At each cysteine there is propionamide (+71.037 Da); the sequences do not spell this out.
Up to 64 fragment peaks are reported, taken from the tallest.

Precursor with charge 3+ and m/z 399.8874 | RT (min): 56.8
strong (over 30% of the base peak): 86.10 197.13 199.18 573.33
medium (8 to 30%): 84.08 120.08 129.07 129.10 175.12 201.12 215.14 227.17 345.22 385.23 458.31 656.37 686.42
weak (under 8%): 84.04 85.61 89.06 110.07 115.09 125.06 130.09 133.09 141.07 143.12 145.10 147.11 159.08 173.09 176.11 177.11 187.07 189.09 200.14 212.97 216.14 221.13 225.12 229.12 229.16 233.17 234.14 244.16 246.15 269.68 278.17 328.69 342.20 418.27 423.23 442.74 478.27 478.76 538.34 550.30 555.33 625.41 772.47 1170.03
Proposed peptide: EIADITHALSK
P(correct): 99%
Precursor mass error: +0.2 ppm; Share of listed intensity explained: 40%; Bond coverage: 8 of 10; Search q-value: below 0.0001; Source protein: Rab3 GTPase-activating protein catalytic subunit (RAB3GAP1, A0A3Q1MFP2); Residues: 356-366; Protein's organism: Bos taurus; Neutral mass: 1196.640 Da; Stretches of unproven order: E1-I2, A8-L9
Fragment assignments: imm. E-18 at 84.04, imm. K-17 at 84.08, imm. L/I at 86.10, imm. H at 110.07, y1-18 at 129.10, y1-17 at 130.09, y1 at 147.11, y4-17^2+ at 201.12, a2 at 215.14, y2-18 at 216.14, b2-18 at 225.12, y2 at 234.14, y5^2+ at 278.17, y6^2+ at 328.69, y7^2+ at 385.23, y4 at 418.27, y8^2+ at 442.74, y9^2+ at 478.27, y5 at 555.33, y6 at 656.37

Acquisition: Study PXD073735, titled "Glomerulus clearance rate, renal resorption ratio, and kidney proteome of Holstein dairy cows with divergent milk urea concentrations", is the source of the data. Organism(s): Bos taurus. The sample: strain: German Holstein; material: kidney cortex and medulla; medium: total mixed ration, 15% crude protein. Protease for the digest: trypsin. MS instrument: Q Exactive HF.